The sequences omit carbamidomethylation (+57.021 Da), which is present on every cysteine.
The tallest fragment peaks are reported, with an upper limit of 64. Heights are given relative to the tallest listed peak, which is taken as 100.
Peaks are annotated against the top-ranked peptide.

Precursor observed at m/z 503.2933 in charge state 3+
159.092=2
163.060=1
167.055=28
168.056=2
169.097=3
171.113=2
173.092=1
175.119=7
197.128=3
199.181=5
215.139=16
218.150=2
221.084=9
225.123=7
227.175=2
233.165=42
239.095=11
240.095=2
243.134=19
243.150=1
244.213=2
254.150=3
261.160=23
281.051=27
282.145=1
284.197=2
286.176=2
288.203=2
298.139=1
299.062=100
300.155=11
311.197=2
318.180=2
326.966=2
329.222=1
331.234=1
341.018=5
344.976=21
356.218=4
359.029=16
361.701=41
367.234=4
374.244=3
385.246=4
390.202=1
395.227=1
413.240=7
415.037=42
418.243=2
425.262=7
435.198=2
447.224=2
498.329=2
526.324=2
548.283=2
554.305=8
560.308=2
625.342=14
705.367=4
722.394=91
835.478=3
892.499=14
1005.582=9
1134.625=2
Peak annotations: y6 (722.394); a2 (233.165); y6 2+ (361.701); b2 (261.160); internal IE (243.134); internal IE-CO (215.139); y8 (892.499); y5 (625.342); internal ELG (300.155); y9 (1005.582); y4 (554.305); internal IE-H2O (225.123); internal IELG (413.240); y3 (425.262); y1 (175.119); internal LI-CO (199.181); internal LIE (356.218); y6-NH3 (705.367); internal PA (169.097); y7 (835.478); b3 (374.244); internal LI (227.175); internal PAEH (435.198); y10 (1134.625); internal LG (171.113); internal LGI (284.197); internal PAEHI (548.283); y2 (288.203); y7 2+ (418.243); internal ELG-H2O (282.145); internal PAE (298.139); b2-H2O (243.150)
Putative peptide: FLIELGIPAEHIR
Conf.: 99%
Elemental formula: C71H114N18O18; Calculated mass: 1506.8558 Da; Precursor error: +1.5 ppm; Explained intensity: 54%; Backbone bonds with an ion: 11 of 12; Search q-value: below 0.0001; Species: Entamoeba histolytica; Order not shown by the fragments: F1-L2

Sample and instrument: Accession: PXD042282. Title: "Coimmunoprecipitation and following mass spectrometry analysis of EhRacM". The origin of the sample is Entamoeba histolytica HM-1:IMSS. Conditions of this sample: strain: HM-1:IMSS; material: trophozoites; genotype: HA-EhRacM overexpression; treatment: DSP crosslinking; medium: BIS medium; extract: anti-HA co-immunoprecipitation eluate. The digestion used trypsin. Which instrument? Orbitrap Fusion Lumos.